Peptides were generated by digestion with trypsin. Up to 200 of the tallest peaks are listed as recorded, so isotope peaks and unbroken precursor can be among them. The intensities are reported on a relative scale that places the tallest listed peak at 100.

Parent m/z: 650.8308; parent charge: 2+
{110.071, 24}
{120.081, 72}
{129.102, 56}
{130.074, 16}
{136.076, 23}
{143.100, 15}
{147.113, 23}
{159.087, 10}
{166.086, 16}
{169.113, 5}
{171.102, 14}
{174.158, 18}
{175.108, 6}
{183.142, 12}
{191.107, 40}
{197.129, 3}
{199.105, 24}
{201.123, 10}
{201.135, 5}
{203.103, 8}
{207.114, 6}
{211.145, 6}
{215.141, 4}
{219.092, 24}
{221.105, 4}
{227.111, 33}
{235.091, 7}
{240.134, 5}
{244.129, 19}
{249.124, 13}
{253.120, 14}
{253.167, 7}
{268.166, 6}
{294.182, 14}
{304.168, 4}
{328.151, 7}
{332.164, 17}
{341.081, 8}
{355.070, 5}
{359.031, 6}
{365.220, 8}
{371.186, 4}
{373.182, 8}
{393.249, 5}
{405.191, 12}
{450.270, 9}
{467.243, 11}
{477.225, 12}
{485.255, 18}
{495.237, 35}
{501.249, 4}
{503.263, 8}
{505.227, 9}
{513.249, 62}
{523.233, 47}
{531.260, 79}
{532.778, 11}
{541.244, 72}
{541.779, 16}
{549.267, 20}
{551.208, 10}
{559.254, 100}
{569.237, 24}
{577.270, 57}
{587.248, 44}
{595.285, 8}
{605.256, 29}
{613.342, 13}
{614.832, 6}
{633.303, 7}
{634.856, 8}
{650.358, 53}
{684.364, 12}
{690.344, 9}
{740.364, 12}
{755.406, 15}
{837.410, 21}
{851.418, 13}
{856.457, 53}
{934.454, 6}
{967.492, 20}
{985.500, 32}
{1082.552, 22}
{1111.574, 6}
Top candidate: AFPETAAYGVFK [firm]
Modified residues: none | Elemental formula: C63H89N13O17 | Calculated mass: 1299.6499 Da | Error: -2.2 ppm | Measured neutral mass: 1299.647 Da
Matched peaks: {"147.113": "y1", "294.182": "y2", "393.249": "y3", "450.270": "y4", "684.364": "y6", "755.406": "y7", "856.457": "y8", "985.500": "y9", "1082.552": "y10", "541.779": "y10++", "129.102": "y1-H2O", "967.492": "y9-H2O", "532.778": "y10-H2O++", "244.129": "internal TAA", "328.151": "internal PET", "120.081": "Imm-F", "136.076": "Imm-Y"}